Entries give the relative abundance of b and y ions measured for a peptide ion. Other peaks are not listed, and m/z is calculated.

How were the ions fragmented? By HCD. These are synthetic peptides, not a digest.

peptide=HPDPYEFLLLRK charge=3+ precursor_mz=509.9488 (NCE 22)
147.113 50 y1
235.119 100 b2
265.195 70 y4++
303.214 40 y2
305.635 10 b5++
321.737 120 y5++
350.146 70 b3
370.156 60 b6++
395.271 280 y6++
416.298 230 y3
443.690 80 b7++
447.199 60 b4
459.792 40 y7++
500.232 80 b8++
529.382 509 y4
556.774 20 b9++
589.850 320 y9++
610.262 110 b5
642.466 200 y5
647.364 110 y10++
691.367 80 b11++
695.890 999 y11++
739.305 280 b6
789.535 110 y6
886.373 210 b7
918.577 20 y7
999.457 60 b8

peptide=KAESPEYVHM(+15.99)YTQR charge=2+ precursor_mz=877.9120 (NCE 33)
175.119 518 y1
200.139 314 b2
303.178 130 y2
329.182 629 b3
404.225 278 y3
416.214 906 b4
567.289 555 y4
642.309 314 b6
670.309 555 y10++
713.825 592 y11++
714.324 647 y5
778.346 204 y12++
805.373 314 b7
813.865 296 y13++
851.383 980 y6
904.441 426 b8
950.451 351 y7
1041.500 259 b9
1113.515 259 y8
1188.535 111 b10
1242.557 111 y9
1339.610 999 y10
1426.642 296 y11
1555.685 130 y12

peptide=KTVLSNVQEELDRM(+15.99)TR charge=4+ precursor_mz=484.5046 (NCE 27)
175.119 20 y1
230.150 20 b2
290.155 50 y4++
329.218 80 b3
347.669 40 y5++
371.727 50 b7++
398.524 30 y9+++
404.211 60 y6++
431.547 50 y10+++
442.302 160 b4
468.732 170 y7++
500.277 10 b9++
529.334 80 b5
533.253 769 y8++
597.283 999 y9++
643.377 420 b6
646.817 140 y10++
703.838 50 y11++
742.446 110 b7
747.354 20 y12++

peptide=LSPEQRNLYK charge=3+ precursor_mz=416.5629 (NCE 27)
147.113 90 y1
201.123 160 b2
310.176 70 y2
411.235 80 y6++
413.214 10 b7++
475.756 90 y7++
524.283 999 y8++
567.799 370 y9++
821.463 50 y6
825.421 30 b7
950.505 40 y7

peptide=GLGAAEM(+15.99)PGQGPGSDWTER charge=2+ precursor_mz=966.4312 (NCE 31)
171.113 20 b2
175.119 80 y1
228.134 70 b3
299.171 60 b4
304.162 30 y2
370.208 40 b5
405.209 60 y3
499.251 50 b6
591.289 240 y4
643.792 190 y12++
646.286 80 b7
706.315 50 y5
717.309 40 y13++
793.348 30 y6
850.369 20 y7
928.419 20 b10
947.422 220 y8
985.441 20 b11
1004.443 430 y9
1132.502 50 y10
1189.523 100 y11
1286.576 999 y12
1433.611 80 y13
1562.654 30 y14
1633.691 20 y15

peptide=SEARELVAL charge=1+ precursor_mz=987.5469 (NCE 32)
203.139 10 y2
217.082 60 b2
288.119 40 b3
444.220 180 b4
573.263 110 b5
686.347 70 b6
700.435 30 y6
771.472 999 y7
785.415 130 b7
856.452 160 b8

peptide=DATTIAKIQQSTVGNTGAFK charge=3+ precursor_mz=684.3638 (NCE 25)
147.113 193 y1
187.071 258 b2
288.119 258 b3
294.181 32 y2
389.167 97 b4
397.214 32 y8++
502.251 97 b5
535.796 129 b10++
555.283 64 y11++
573.288 32 b6
579.312 64 b11++
619.312 32 y12++
637.330 64 y6
675.854 226 y13++
694.352 774 y7
739.902 226 y14++
775.420 999 y15++
793.420 387 y8
814.467 161 b8
831.962 612 y16++
882.486 677 y17++
894.468 387 y9
933.010 290 y18++
942.525 97 b9
981.500 226 y10
1109.559 97 y11

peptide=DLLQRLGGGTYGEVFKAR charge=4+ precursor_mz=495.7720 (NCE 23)
229.118 140 b2
342.202 30 b3
485.261 10 y8++
504.276 70 y14+++
546.962 380 y15+++
578.977 30 b16+++
584.657 999 y16+++
592.807 50 y11++
621.317 70 y12++
626.362 30 b5

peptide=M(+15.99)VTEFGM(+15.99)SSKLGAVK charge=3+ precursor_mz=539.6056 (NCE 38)
147.113 999 y1
246.181 350 y2
247.111 490 b2
308.213 30 y6++
317.218 100 y3
348.159 130 b3
351.729 40 y7++
374.240 460 y4
395.245 100 y8++
468.763 150 y9++
477.201 30 b4
487.324 420 y5
497.273 390 y10++
570.808 350 y11++
615.419 180 y6
635.329 60 y12++
681.291 10 b6
685.853 70 y13++
702.451 240 y7
789.483 410 y8
936.518 50 y9
993.540 190 y10
1140.608 70 y11